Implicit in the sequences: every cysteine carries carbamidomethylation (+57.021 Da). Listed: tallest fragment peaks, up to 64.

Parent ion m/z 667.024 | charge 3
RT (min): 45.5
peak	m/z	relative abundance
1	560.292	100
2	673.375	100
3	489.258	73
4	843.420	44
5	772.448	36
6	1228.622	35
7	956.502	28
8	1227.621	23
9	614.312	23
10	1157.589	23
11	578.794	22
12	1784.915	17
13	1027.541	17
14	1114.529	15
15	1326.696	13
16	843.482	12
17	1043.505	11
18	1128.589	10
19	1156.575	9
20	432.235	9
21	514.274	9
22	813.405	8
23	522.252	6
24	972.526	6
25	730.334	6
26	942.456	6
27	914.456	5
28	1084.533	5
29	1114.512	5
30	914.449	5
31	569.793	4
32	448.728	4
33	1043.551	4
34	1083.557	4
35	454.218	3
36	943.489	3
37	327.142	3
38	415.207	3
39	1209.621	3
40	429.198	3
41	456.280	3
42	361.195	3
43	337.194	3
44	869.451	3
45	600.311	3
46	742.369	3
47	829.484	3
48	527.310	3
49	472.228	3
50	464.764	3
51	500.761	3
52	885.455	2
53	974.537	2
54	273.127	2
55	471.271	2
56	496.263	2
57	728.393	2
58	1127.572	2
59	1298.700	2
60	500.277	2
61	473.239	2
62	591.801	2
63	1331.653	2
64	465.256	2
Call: LTEDRLDIAEAVLAGAWR - confident
Modified residues: none; Formula: C88H143N25O28; Calculated monoisotopic mass: 1998.0534 Da; Share of listed intensity explained: 76%; Bond coverage: 13 of 17; Precursor neutral mass: 1998.050 Da
Fragment ions:
* 337.19 = y6^2+
* 361.20 = y2
* 415.21 = y3-NH3
* 429.20 = int DIAE
* 432.24 = y3
* 472.23 = y4-NH3
* 489.26 = y4
* 514.27 = b9^2+
* 560.29 = y5
* 569.79 = b10-H2O^2+
* 578.79 = b10^2+
* 614.31 = b11^2+
* 673.38 = y6
* 728.39 = b6
* 772.45 = y7
* 843.42 = b7
* 843.48 = y8
* 943.49 = y17^2+
* 956.50 = b8
* 972.53 = y9
* 1027.54 = b9
* 1043.55 = y10
* 1128.59 = a10
* 1156.58 = b10
* 1209.62 = b11-H2O
* 1227.62 = b11
* 1298.70 = a12
* 1326.70 = b12
* 1784.92 = y16

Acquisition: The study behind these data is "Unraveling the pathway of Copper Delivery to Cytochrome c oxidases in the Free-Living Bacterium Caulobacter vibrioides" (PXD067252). Sample source (organism): Caulobacter vibrioides NA1000. Sample details: strain: NA1000; material: whole cells. Protein cleavage by trypsin. Instrument used: timsTOF Pro.